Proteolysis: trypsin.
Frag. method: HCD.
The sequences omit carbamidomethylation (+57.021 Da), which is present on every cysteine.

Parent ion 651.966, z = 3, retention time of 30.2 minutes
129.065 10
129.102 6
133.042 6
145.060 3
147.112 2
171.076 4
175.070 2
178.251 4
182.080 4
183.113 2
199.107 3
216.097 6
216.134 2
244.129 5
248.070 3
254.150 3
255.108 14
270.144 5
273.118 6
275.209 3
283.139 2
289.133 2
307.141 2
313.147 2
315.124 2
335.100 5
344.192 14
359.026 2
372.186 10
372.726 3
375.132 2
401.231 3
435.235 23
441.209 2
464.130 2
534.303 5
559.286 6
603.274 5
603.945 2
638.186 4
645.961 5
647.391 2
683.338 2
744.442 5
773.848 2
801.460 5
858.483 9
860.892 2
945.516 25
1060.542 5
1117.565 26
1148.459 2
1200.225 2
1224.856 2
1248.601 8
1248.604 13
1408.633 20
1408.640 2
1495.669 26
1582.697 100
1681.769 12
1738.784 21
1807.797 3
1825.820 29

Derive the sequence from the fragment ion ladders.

The precursor ion at m/z 651.966 carries charge 3+, so its neutral mass is 1952.876 Da.

y ladder, read from the C-terminal end, beginning with water plus a proton (19.018):
y1 147.112: +128.094 = K
y2 275.209: +128.097 = K
y3 435.235: +160.026 = C(+57.02)
y4 534.303: +99.068 = V
y5 647.391: +113.088 = L/I
y6 744.442: +97.051 = P
y7 801.460: +57.018 = G
y8 858.483: +57.023 = G
y9 945.516: +87.033 = S
y10 1060.542: +115.026 = D
y11 1117.565: +57.023 = G
y12 1248.604: +131.039 = M
y13 1408.640: +160.036 = C(+57.02)
y14 1495.669: +87.029 = S
y15 1582.697: +87.028 = S
y16 1681.769: +99.072 = V
y17 1738.784: +57.015 = G
y18 1825.820: +87.036 = S
End of the y ladder to MH+: 128.06 = possibly Q, or A + G

Start at 1.007 (a proton) and follow the b series from the N-terminus:
b? 129.065: +128.058 = possibly Q, or A + G
b? 216.097: +87.032 = S
b? 273.118: +57.021 = G
b? 372.186: +99.068 = V

Combined: [128.058 Da]SGVSSCMGDSGGPLVCKK. These steps give only the mass of each gap. L = Leu or Ile.

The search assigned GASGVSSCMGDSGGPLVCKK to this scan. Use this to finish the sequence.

GA weighs 128.059, for the gap of 128.058.
Peptide mass: 1952.875 Da (calculated).

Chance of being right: 99%
Fragment ions:
| m/z | ion |
|---|---|
| 147.112 | y1+ |
| 275.209 | y2+ |
| 435.235 | y3+ |
| 534.303 | y4+ |
| 647.391 | y5+ |
| 744.442 | y6+ |
| 372.726 | y6++ |
| 801.460 | y7+ |
| 401.231 | y7++ |
| 858.483 | y8+ |
| 945.516 | y9+ |
| 1060.542 | y10+ |
| 1117.565 | y11+ |
| 559.286 | y11++ |
| 1248.604 | y12+ |
| 1408.640 | y13+ |
| 1495.669 | y14+ |
| 1582.697 | y15+ |
| 1681.769 | y16+ |
| 1738.784 | y17+ |
| 1825.820 | y18+ |
| 129.065 | b2+ |
| 216.097 | b3+ |
| 273.118 | b4+ |
| 372.186 | b5+ |
| 129.102 | y1-H2O+ |
| 860.892 | y17-H2O++ |
| 255.108 | b4-H2O+ |
| 441.209 | b6-H2O+ |
| 344.192 | a5+ |
| 645.961 | parent-H2O+++ |
| 145.060 | SG internal |
| 175.070 | SS internal |
| 244.129 | SGV internal |
| 248.070 | SC internal |
| 289.133 | CK internal |
| 335.100 | SSC internal |
| 133.042 | imm C(cam) |